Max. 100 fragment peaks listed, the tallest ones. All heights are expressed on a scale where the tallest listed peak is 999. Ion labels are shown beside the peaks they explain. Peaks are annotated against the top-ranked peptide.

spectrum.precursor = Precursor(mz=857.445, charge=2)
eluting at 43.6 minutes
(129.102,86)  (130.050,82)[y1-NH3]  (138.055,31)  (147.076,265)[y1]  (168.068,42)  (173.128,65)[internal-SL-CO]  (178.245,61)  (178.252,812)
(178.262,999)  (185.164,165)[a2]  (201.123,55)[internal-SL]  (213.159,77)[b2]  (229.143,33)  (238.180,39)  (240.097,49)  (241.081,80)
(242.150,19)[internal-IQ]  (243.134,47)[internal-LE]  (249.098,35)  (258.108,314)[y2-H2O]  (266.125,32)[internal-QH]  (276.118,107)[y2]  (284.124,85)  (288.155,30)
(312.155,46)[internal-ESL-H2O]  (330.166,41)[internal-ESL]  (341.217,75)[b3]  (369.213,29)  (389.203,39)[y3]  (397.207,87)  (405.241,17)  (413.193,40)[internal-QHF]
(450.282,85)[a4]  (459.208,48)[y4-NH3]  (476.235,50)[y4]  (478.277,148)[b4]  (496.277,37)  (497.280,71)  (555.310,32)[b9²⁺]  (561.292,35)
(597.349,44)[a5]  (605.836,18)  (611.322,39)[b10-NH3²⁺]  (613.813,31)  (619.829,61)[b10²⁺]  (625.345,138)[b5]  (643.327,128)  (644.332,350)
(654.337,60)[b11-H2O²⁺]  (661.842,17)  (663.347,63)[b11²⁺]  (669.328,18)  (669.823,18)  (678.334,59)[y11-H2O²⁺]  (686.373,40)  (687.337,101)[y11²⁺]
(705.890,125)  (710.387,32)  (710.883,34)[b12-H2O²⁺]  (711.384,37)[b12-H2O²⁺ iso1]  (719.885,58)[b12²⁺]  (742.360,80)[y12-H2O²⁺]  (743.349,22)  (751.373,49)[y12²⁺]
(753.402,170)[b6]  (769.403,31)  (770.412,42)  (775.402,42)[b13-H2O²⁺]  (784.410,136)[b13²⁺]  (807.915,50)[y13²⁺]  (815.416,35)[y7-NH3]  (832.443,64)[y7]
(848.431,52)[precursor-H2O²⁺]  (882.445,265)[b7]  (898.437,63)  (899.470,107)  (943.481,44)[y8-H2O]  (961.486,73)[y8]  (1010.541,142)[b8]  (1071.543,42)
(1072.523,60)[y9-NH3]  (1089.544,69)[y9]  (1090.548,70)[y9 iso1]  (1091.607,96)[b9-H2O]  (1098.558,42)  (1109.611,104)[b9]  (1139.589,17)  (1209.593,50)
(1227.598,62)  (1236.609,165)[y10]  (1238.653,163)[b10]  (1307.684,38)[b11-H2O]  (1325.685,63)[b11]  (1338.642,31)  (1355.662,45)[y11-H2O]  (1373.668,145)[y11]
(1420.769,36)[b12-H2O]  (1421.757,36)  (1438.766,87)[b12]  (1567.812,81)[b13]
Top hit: VIQHFQEKVESLEQ
Assignment confidence: confident
Mods: none
Molecular formula: C76H120N20O25
Monoisotopic mass: 1712.8733 Da
Protein's organism: Homo sapiens
Precursor neutral mass: 1712.875 Da

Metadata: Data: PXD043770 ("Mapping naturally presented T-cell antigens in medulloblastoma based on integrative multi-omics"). Sample species: Homo sapiens. Sample details: material: brain tumor tissue; clinical group: medulloblastoma; extract: HLA class II immunoprecipitation (Tü39 and L243). No digest: the peptides were measured without adding a protease. Acquisition: HCD on Orbitrap Fusion Lumos.